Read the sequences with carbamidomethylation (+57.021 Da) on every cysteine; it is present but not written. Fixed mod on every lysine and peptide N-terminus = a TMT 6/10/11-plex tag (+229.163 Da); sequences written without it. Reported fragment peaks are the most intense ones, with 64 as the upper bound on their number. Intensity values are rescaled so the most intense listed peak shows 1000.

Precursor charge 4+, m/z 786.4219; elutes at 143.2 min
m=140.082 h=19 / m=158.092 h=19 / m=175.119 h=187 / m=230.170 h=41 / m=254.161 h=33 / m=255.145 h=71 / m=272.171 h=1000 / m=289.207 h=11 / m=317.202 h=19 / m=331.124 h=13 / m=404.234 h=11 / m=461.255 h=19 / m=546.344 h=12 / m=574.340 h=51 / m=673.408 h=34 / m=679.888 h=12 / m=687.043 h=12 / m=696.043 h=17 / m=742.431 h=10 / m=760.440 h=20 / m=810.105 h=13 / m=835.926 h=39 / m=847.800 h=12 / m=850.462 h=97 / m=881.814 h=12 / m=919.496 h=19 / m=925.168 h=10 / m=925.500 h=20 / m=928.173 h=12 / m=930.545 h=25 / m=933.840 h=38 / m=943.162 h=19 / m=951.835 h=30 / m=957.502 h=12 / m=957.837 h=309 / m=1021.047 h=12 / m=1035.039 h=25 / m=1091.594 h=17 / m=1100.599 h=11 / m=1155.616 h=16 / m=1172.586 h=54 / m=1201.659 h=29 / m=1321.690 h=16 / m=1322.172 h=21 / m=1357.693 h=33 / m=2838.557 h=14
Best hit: SSGIVSLGVGDRNIDRTELQTITNDPR
ID confidence: very strong
Runners-up: n/a
Modified residues: only the fixed ones; Formula: C128[13C]4H225N40[15N]O47; Theoretical neutral mass: 3141.6581 Da; Precursor error: +0.1 ppm; Share of listed intensity explained: 84%; Cleavages seen: 15 of 26; Protein's organism: Homo sapiens; Measured neutral mass: 3141.658 Da
Fragment assignments:
158.092: y1-NH3
175.119: y1
230.170: cleaved tag
254.161: y2-H2O
255.145: y2-NH3
272.171: y2
289.207: a1
317.202: b1
331.124: int. TND
404.234: b2
461.255: b3
546.344: a4
574.340: b4
673.408: b5
696.043: b18^3
742.431: b6-H2O
760.440: b6
810.105: b21^3
847.800: b22^3
850.462: b15^2
919.496: b24^3
930.545: b8
957.837: b25^3
1035.039: b18-NH3^2
1091.594: b19-NH3^2
1155.616: b20-NH3^2
1201.659: b11

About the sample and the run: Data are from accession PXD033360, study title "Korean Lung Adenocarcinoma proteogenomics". The biological material was derived from Homo sapiens. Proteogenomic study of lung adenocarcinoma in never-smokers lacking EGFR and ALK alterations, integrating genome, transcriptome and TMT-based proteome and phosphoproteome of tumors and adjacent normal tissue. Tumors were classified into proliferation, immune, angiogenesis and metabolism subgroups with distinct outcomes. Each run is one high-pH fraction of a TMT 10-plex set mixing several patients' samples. The sample: material: lung tissue; clinical group: never-smoker lung adenocarcinoma without EGFR or ALK alteration; extract: tryptic peptides, high-pH reversed-phase fraction, global proteome; fraction: 14. Cleavage enzyme: trypsin. The instrument in this experiment was Q Exactive; ions were fragmented by HCD.